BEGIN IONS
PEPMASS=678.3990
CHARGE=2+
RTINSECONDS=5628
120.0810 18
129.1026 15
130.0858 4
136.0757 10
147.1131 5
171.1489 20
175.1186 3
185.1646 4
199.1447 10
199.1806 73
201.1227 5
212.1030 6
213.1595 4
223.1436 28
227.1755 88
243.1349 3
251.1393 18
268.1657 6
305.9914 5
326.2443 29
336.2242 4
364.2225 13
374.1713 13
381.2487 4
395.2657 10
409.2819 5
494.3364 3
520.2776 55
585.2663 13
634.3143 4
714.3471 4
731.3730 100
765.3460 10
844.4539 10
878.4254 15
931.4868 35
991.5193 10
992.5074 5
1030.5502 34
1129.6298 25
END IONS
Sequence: ILVVSIPNPFEK
Confidence in the match: confident
Runners-up: none
Chemical formula: C65H106N14O17
Calculated monoisotopic mass: 1354.7860 Da
Precursor error: -1.9 ppm
Protein match: Transcriptional regulator, HTH-type (CD630_14940, Q18C15)
Taxon: Clostridioides difficile
Order not shown by the fragments: P9-E11
Annotated peaks: 731.3730 [y6]; 227.1755 [b2]; 199.1806 [a2]; 520.2776 [y4]; 931.4868 [y8]; 1030.5502 [y9]; 326.2443 [b3]; 1129.6298 [y10]; 171.1489 [VV-28 internal]; 120.0810 [F immonium]; 129.1026 [y1-18]; 585.2663 [PNPFE internal]; 374.1713 [PFE internal]; 844.4539 [y7]; 199.1447 [VV internal]; 212.1030 [PN internal]; 147.1131 [y1]; 201.1227 [SI internal]; 130.0858 [y1-17]; 185.1646 [LV-28 internal]; 213.1595 [LV internal]; 634.3143 [y5]; 714.3471 [y6-17]; 494.3364 [b5-18]

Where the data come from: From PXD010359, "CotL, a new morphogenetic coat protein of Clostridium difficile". The sample is from Clostridioides difficile 630. Sample details: strain: 630; material: spores; extract: total spore proteins, urea 8 M. Proteins were cut into peptides with trypsin. The fragmentation method was HCD, and the measurements were made on Q Exactive HF.